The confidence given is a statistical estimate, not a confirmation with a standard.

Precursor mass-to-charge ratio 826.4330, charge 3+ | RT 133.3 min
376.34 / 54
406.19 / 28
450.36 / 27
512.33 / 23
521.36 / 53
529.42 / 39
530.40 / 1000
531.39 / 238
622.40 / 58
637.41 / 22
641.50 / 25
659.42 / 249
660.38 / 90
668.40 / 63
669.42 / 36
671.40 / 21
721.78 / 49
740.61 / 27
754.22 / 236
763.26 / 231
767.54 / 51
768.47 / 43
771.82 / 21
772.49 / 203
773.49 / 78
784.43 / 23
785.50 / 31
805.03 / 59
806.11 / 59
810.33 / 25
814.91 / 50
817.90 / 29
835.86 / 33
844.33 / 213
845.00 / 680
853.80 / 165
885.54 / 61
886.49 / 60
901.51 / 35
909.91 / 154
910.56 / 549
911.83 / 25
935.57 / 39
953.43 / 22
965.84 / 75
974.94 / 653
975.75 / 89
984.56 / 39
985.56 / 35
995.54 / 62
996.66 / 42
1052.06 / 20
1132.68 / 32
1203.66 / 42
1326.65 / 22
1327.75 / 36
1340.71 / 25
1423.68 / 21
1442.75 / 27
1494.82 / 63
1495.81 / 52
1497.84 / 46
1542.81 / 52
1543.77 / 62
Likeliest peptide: (tmt)-YQTPYLSEETTYLEPGK(tmt)
Conf.: 98%
PTMs: a TMT 6/10/11-plex tag on the N-terminus and a TMT 6/10/11-plex tag on K17; Error: -0.3 ppm; Explained intensity: 56%; Bonds covered: 9 of 16; From protein: Centrosomal protein of 152 kDa (CEP152, O94986); Location: 1635-1651; Taxon: Homo sapiens; Measured neutral mass: 2476.277 Da
Fragment matches: 376.34: y1; 530.40: y3; 659.42: y4; 772.49: y5; 935.57: y6; 521.36: b2; 622.40: b3; 995.54: b6; 1340.71: b9; 1542.81: b11; 853.80: b12++; 909.91: b13++; 974.94: b14++; 512.33: y3-H2O; 641.50: y4-H2O; 1423.68: b10-H2O; 844.33: b12-H2O++; 763.26: b11-H2O++ or b11-NH3++; 531.39: y3 isotope; 660.38: y4 isotope; 773.49: y5 isotope; 996.66: b6 isotope; 1543.77: b11 isotope

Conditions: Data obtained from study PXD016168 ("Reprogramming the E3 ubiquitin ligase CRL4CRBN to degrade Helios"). Organism(s): Homo sapiens. Experimental condition: run type: fraction series; strain: Jurkat; material: cells; health: T-cell acute lymphoblastic leukemia cell line; time: 4 hours; tmt channels: vehicle (DMSO) x3, ALV1 1 µM, ALV2 1 µM; fraction: 23. The protease here was trypsin. The mass spectrometer used was Orbitrap Fusion Lumos, with CID as the fragmentation method. MS2 resolution: low (0.5 m/z tolerance).